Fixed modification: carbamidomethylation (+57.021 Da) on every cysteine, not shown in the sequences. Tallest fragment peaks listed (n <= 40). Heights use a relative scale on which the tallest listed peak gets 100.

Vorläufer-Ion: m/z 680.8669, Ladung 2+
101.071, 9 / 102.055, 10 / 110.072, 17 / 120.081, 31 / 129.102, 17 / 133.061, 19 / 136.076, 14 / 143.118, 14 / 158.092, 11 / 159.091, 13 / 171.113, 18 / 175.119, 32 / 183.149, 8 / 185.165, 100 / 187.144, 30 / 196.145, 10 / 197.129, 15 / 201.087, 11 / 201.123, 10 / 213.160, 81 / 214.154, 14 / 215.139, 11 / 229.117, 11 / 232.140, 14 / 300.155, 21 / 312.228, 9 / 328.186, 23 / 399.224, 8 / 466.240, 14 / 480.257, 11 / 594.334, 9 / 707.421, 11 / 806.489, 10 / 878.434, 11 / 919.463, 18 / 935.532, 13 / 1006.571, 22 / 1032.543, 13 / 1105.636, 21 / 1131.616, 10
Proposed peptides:
  QLLQGFAEELGR	70%
  VLDLPLNDASFR via the M+1 peak	15%
  anything else	15%
Different peptides fit this precursor.
Observed mass: 1359.719 Da
Matched peaks for the first candidate: 101.071 a1+ | 102.055 Imm-E | 120.081 Imm-F | 158.092 y1-NH3+ | 175.119 y1+ | 214.154 a2+ | 232.140 y2+ | 878.434 y8+

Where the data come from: Digestion of the proteins employed trypsin. Fragmentation = HCD.